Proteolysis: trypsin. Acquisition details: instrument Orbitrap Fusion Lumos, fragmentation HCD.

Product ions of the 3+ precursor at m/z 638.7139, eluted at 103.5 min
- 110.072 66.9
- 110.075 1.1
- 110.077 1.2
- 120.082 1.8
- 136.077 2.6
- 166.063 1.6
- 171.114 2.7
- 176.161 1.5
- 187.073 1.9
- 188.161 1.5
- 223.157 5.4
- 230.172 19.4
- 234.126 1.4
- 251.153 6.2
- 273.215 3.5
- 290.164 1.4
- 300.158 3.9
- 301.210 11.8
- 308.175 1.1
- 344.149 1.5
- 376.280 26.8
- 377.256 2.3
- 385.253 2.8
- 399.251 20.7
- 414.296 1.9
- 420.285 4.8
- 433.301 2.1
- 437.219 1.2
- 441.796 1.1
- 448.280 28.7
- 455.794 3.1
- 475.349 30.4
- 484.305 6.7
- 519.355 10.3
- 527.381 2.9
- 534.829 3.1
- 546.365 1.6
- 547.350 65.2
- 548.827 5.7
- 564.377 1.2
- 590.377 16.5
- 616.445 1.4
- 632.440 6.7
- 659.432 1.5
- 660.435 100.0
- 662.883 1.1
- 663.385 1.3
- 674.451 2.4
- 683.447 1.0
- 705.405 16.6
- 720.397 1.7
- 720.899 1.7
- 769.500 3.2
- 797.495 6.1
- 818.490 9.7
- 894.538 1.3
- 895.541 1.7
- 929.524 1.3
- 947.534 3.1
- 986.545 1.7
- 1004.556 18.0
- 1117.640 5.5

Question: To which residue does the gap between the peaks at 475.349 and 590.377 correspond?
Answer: The spacing comes out at 115.028. That corresponds to aspartate (D), residue mass 115.027.

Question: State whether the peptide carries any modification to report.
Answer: Yep: a TMT 6/10/11-plex tag on the N-terminus and a TMT 6/10/11-plex tag on K13.

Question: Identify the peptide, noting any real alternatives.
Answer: [TMT6plex]-AFVLHLGELDDVK[TMT6plex], 0.99

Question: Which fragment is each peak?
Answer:
| m/z | ion |
|---|---|
| 110.072 | Imm-H |
| 120.082 | Imm-F |
| 171.114 | int. LG |
| 187.073 | int. GE |
| 223.157 | int. LH-CO |
| 230.172 | intact tag |
| 251.153 | int. LH |
| 273.215 | a(1) |
| 300.158 | int. LGE |
| 301.210 | b(1) |
| 308.175 | int. HLG |
| 344.149 | int. LDD |
| 376.280 | y(1) |
| 399.251 | b(5)++ |
| 420.285 | a(2) |
| 437.219 | int. HLGE |
| 448.280 | b(2) |
| 455.794 | b(6)++ |
| 475.349 | y(2) |
| 484.305 | b(7)++ |
| 519.355 | a(3) |
| 547.350 | b(3) |
| 548.827 | b(8)++ |
| 590.377 | y(3) |
| 632.440 | a(4) |
| 660.435 | b(4) |
| 662.883 | b(10)++ |
| 663.385 | b(10)++ iso1 |
| 705.405 | y(4) |
| 720.397 | b(11)++ |
| 720.899 | b(11)++ iso1 |
| 769.500 | a(5) |
| 797.495 | b(5) |
| 818.490 | y(5) |
| 929.524 | y(6)-H2O |
| 947.534 | y(6) |
| 986.545 | y(7)-H2O |
| 1004.556 | y(7) |
| 1117.640 | y(8) |

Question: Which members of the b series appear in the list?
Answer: b1, b2, b3, b4, b5, b6, b7, b8, b10 and b11.